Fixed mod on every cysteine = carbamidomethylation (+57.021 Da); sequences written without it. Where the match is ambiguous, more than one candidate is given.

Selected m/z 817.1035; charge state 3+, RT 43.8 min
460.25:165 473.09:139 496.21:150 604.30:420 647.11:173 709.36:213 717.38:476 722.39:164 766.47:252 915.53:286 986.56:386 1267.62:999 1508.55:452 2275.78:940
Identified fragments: 460.25 (y4), 604.30 (y6 +GS), 717.38 (y7 +L), 915.53 (y9 +VV), 986.56 (y10 +A), 496.21 (b5), 722.39 (b7 +LI), 1267.62 (b12)
Candidate: SAAEHLISTLEDPVAVVLGSSPEK, probability 90%
Mods: none
Chemical formula: C107H177N27O38
Calculated mass: 2448.2748 Da
Mass error: +5.7 ppm
Cleavages seen: 8 of 23
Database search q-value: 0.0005
Observed mass: 2448.289 Da
Residues whose order the peaks leave open: S1-H5, S8-D12, P13-V14, G19-S20, S21-K24

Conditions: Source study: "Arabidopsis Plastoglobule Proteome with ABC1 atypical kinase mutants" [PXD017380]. The sample originates from Arabidopsis thaliana. The protein sample was treated with trypsin for digestion. Instrument: Q Exactive.